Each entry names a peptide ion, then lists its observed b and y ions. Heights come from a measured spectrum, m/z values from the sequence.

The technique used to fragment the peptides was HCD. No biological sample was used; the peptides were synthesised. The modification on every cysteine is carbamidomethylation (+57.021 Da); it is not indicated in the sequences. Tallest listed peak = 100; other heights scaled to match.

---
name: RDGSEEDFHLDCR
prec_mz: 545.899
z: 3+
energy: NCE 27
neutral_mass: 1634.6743
mz: [335.150,350.663,424.198,450.177,537.218,546.232,563.261,593.760,651.273,674.274,700.320,789.301,936.369]
height: [12,6,13,4,7,100,10,1,13,1,3,13,5]
ann: ["y2","y5++","y6++","y3","b9++","y8++","y4","b10++","b11++","b6","y5","b7","b8"]

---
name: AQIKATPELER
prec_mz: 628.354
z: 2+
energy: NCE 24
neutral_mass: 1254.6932
mz: [175.119,200.103,304.162,313.187,417.246,441.282,472.264,512.319,528.806,592.835,613.367,643.341,744.389,815.426,839.462,943.521,952.546,1056.605,1081.589]
height: [13,94,2,31,12,6,38,21,60,8,22,48,43,100,7,60,2,35,4]
ann: ["y1","b2","y2","b3","y3","b4","y8++","b5","y9++","y10++","b6","y5","y6","y7","b8","y8","b9","y9","b10"]

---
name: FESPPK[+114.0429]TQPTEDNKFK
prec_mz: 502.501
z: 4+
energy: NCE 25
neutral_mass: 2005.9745
mz: [147.113,268.663,277.118,294.181,326.177,326.835,364.150,400.701,441.222,461.203,483.916,489.748,515.254,516.267,536.319,548.618,553.777,558.256,577.628,604.301,651.346,725.370,773.897,780.389,800.394,822.423,881.436,978.489]
height: [3,10,66,4,4,3,16,5,2,4,4,100,5,13,3,50,4,5,55,23,9,7,42,19,3,13,12,36]
ann: ["y1","y4++","b2","y2","y5++","y8+++","b3","b6++","y7++","b4","y11+++","y8++","b8++","y12+++","y4","y13+++","y9++","b5","y14+++","y10++","y5","y11++","y12++","y6","b6","y13++","y7","y8"]